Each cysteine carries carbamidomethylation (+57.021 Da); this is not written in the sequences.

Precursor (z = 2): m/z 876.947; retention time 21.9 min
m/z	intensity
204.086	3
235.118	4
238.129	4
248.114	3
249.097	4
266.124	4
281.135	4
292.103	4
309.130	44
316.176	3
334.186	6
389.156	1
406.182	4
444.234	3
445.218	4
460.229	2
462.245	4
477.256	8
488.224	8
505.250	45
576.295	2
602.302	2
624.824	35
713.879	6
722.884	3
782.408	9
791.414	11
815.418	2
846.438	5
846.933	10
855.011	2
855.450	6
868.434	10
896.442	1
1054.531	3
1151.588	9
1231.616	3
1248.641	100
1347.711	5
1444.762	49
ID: [+43.0058]-QHPVPPPAQNQNQVR
P(correct): 90%
Molecular formula: C74H117N27O23
Intensity explained: 83%
Species: Homo sapiens
Neutral mass: 1751.879 Da
Order not fixed by the main ion series: P7-R15
Ions assigned:
internal-HP 235.118
a2 281.135
b2-NH3 292.103
b2 309.130
internal-HPV 334.186
b3-NH3 389.156
b3 406.182
a4 477.256
b4-NH3 488.224
b4 505.250
y10^2 576.295
b5 602.302
y11^2 624.824
y13^2 722.884
y14^2 791.414
precursor-NH3^2 868.434
y9 1054.531
y10 1151.588
y11-NH3 1231.616
y11 1248.641
y12 1347.711
y13 1444.762

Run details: Taxon: Homo sapiens. The sample: strain: BT-474; material: cultured breast cancer cells; extract: full proteome, hydrophilic strong anion exchange fractionation; fraction: 1. For digestion, trypsin was used. For these spectra the fragmentation method was HCD.